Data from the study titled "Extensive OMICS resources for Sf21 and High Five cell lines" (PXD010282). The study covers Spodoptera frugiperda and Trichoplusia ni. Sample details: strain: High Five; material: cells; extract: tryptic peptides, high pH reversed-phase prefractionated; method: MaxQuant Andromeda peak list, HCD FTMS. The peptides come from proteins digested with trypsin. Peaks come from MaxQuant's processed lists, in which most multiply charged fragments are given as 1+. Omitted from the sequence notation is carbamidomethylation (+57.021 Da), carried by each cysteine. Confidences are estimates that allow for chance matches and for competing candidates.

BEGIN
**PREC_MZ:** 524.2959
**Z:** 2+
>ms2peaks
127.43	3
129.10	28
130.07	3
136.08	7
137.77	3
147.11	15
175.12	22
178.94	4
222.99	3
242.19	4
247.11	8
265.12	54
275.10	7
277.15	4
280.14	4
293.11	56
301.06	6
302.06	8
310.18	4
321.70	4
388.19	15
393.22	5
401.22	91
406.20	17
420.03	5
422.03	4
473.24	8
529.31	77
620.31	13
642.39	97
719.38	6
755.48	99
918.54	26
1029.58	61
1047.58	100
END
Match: EYLLKPER
Estimated probability: 0.99
Monoisotopic mass: 1046.5760 Da
Precursor error: +1.1 ppm
Cleavages seen: 6 of 7
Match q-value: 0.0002
From protein: Helicase SKI2W (LOC113499093, A0A7E5W3N4)
Species: Trichoplusia ni
Precursor neutral mass: 1046.577 Da
Order not shown by the fragments: P6-E7
Fragment assignments:
imm Y	136.08
y1+	175.12
internal-LK	242.19
a2+	265.12
b2-H2O+	275.10
internal-YL	277.15
b2+	293.11
y5++	321.70
b3-H2O+	388.19
y3+	401.22
b3+	406.20
y4+	529.31
y5+	642.39
y6+	755.48
y7+	918.54
precursor+	1047.58